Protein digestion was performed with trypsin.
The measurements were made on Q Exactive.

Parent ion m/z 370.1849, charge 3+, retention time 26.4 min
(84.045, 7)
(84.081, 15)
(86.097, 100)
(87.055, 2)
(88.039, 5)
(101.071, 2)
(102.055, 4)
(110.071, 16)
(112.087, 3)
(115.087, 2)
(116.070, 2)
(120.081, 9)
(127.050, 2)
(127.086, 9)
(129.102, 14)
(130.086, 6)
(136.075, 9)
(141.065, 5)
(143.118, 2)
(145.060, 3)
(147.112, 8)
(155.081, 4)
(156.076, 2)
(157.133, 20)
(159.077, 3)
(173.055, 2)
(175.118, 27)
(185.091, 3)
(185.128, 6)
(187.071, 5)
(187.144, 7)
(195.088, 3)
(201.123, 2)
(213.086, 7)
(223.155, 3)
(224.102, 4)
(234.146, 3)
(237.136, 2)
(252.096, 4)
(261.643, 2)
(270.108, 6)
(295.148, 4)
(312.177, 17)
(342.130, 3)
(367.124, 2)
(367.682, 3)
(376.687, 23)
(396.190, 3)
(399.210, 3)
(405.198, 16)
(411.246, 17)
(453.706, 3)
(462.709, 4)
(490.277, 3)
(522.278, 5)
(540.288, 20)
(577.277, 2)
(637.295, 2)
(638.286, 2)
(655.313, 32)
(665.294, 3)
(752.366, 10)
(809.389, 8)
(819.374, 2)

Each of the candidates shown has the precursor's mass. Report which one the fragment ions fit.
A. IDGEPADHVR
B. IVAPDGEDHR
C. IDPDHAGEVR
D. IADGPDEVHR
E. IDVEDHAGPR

D, IADGPDEVHR. The matched b and y ions number 2 for A, 2 for B, 1 for C, 11 for D and 1 for E.

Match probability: 0.99
Peak identities: {"y1+": 175.118, "y2+": 312.177, "y3+": 411.246, "y4+": 540.288, "y5+": 655.313, "y6+": 752.366, "y6++": 376.687, "y7+": 809.389, "y7++": 405.198, "y8++": 462.709, "b2+": 185.128, "y2-NH3+": 295.148, "y4-H2O+": 522.278, "y4-H2O++": 261.643, "y5-NH3+": 638.286, "y6-H2O++": 367.682, "y7-H2O++": 396.190, "y8-H2O++": 453.706, "a2+": 157.133, "internal GP-CO": 127.086, "internal DG-CO": 145.060, "internal GP": 155.081, "internal AD-CO": 159.077, "internal DG": 173.055, "internal PD-CO": 185.091, "internal AD": 187.071, "internal PD": 213.086, "internal VH": 237.136, "internal DGP": 270.108, "internal PDE": 342.130, "imm. E-H2O": 84.045, "imm. L/I": 86.097, "imm. D": 88.039, "imm. E": 102.055, "imm. H": 110.071, "imm. R-NH3": 112.087}